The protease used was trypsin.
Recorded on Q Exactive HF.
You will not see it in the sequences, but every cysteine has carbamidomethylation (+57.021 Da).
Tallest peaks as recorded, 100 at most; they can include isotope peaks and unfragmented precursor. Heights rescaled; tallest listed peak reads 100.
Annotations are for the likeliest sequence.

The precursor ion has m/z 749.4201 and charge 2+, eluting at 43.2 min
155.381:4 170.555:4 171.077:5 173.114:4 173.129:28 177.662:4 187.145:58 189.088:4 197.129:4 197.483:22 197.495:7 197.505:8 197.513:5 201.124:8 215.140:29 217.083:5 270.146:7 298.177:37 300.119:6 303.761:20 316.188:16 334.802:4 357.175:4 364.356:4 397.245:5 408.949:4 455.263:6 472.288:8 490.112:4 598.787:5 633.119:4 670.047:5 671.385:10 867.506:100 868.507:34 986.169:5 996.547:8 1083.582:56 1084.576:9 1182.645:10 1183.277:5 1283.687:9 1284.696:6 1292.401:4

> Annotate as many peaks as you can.
173.129 (int TV-CO), 187.145 (a2), 189.088 (int SE-CO), 197.129 (b2-H2O), 201.124 (int TV), 215.140 (b2), 217.083 (int SE), 298.177 (b3-H2O), 316.188 (b3), 397.245 (b4-H2O), 455.263 (y4-NH3), 472.288 (y4), 671.385 (y6), 867.506 (y8), 868.507 (y8 13C), 996.547 (y9), 1083.582 (y10), 1084.576 (y10 13C), 1182.645 (y11), 1283.687 (y12), 1284.696 (y12 13C)

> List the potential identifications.
TITVSEPVAQPSIR (99%)

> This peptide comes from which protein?
Ig-like domain-containing protein (A0A5F5PF68), residues 335 to 348 (not unique: other genes encoding it, 5).